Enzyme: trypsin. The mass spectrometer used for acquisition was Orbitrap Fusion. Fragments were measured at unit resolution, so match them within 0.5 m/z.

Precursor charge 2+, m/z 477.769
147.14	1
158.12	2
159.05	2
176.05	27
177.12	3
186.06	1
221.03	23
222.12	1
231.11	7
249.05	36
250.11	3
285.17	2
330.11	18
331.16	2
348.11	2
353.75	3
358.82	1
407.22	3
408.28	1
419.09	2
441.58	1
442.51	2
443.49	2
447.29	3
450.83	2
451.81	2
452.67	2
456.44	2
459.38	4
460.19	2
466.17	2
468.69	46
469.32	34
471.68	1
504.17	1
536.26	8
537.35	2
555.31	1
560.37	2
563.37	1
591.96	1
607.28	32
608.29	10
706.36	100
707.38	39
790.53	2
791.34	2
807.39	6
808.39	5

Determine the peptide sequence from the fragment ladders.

The neutral mass is 953.523 Da for the 2+ precursor at m/z 477.769.

From the C-terminus, the y series, with water plus one proton (19.018) as its origin:
y(n) 407.22: +388.20 = a gap, left open
y(n) 536.26: +129.04 = E
y(n) 607.28: +71.02 = A
y(n) 706.36: +99.08 = V
y(n) 807.39: +101.03 = T
Step from the last y ion to MH+: 147.14 = F

The b series is read from the N-terminus and starts from a proton (1.007):
b2 249.05: +248.04 = maybe F + T, or M(+15.99) + T; order not shown
b(n) 808.39: +559.34 = a gap, left open
The gap from the last b ion to the whole peptide (MH+, less water) is 128.13, which corresponds to K/Q

Between the cleavages of b 808.39 and y 407.22, by the precursor mass: 260.07 = maybe E + M, or F + L/I, or L/I + M(+15.99), or P + Y; order not shown

Together the steps give FTVAE<260.07>(K/Q), with each open stretch written as its mass.

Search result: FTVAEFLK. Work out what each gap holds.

260.07: FL, 260.152 by calculation
Whole peptide: calculated 953.522 Da, measured 953.523.

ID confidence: confident, 99%
Assigned peaks: a2 at 221.03 | b2-18 at 231.11 | b2 at 249.05 | b3-18 at 330.11 | y6(2+) at 353.75 | y3 at 407.22 | parent-18(2+) at 468.69 | y4 at 536.26 | y4+i at 537.35 | y5 at 607.28 | y5+i at 608.29 | y6 at 706.36 | y6+i at 707.38 | b7-17 at 791.34 | y7 at 807.39 | b7 at 808.39